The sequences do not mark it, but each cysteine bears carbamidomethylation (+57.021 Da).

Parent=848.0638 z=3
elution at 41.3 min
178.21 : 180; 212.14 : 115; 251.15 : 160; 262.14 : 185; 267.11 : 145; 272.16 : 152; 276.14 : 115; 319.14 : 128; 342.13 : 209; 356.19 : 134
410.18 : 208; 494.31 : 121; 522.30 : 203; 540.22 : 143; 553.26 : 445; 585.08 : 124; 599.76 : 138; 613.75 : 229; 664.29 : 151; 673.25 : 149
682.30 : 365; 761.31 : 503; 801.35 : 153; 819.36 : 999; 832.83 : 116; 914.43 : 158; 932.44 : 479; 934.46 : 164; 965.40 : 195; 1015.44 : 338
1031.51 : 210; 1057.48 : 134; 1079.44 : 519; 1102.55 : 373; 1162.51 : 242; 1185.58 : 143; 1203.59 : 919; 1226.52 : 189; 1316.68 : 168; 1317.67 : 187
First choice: KM(ox)GSPEDFGNFITAVIHEGSFDK
ID confidence: high, 99%
Modified residues: oxidation on M2
Chemical formula: C113H168N28O37S
Monoisotopic mass: 2541.1846 Da
Share of listed intensity explained: 83%
Cleavages seen: 13 of 22
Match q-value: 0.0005
Precursor neutral mass: 2541.170 Da
Residues the ladder does not order: K1-M2, G3-D7, F8-G9, G19-F21, D22-K23
Matched peaks:
262.14,y2
553.26,y5
682.30,y6
819.36,y7
410.18,y7++
932.44,y8
1031.51,y9
1102.55,y10
1203.59,y11
1316.68,y12
276.14,b2
761.31,b7
965.40,b9
1079.44,b10
540.22,b10++
613.75,b11++
664.29,y6-H2O
801.35,y7-H2O
914.43,y8-H2O
1185.58,y11-H2O
212.14,b2-CH4SO
356.19,b4-CH4SO
1015.44,b10-CH4SO
1162.51,b11-CH4SO
251.15,internal IH
267.11,internal HE
272.16,internal TAV
319.14,internal FGN
342.13,internal PED

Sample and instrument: The analysed material came from Flavobacterium johnsoniae UW101. Conditions of this sample: strain: UW101; material: soluble fraction; extract: SDS-PAGE gel bands, trypsin digest. The protease here was trypsin. Analysis was carried out on Orbitrap Fusion Lumos.